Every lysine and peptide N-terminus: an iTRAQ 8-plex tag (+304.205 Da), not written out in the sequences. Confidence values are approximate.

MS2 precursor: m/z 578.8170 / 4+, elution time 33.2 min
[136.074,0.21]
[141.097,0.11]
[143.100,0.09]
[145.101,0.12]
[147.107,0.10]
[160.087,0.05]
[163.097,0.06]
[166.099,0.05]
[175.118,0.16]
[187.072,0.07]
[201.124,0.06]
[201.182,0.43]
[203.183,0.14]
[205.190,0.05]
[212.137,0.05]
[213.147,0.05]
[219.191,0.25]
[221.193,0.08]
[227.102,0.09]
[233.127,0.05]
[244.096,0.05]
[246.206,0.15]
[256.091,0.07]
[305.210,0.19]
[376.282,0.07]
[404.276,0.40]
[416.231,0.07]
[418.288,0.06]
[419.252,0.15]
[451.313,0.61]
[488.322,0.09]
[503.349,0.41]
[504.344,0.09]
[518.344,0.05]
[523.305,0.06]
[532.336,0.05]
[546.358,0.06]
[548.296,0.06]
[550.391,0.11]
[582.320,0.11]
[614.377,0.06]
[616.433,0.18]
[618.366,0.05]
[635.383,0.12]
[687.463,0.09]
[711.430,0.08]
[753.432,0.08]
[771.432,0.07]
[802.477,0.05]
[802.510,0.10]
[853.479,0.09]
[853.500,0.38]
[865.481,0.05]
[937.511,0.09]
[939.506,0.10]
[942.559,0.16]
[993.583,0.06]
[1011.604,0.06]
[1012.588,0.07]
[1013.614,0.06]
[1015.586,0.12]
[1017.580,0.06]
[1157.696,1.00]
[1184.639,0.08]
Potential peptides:
- NYM(ox)ISPEILGYPYK, 90%
Theoretical neutral mass: 2311.2384 Da; Precursor mass error: +0.2 ppm; Intensity explained: 29%; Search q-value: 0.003; Species: Thermococcus eurythermalis; Measured neutral mass: 2311.239 Da
Marked peaks: 136.07 (immonium Y) | 305.21 (tag ion) | 419.25 (b(1)) | 451.31 (y(1)) | 582.32 (b(2)) | 614.38 (y(2)) | 711.43 (y(3)) | 1157.70 (y(7))

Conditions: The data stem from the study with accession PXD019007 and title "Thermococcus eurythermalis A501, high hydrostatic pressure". Sample source (organism): Thermococcus eurythermalis. Cells lysed in urea/thiourea/CHAPS, reduced, alkylated, acetone precipitated, trypsin digested, 8-plex iTRAQ labelled, pooled, SCX fractionated into 20 fractions; nano-LC C18 35 min gradient, TripleTOF 5600 IDA. Recorded for this sample: strain: A501; material: cells; medium: Thermococcales rich medium; genome: CP008887-CP008888. Digestion of the proteins employed trypsin. MS used: TripleTOF 5600.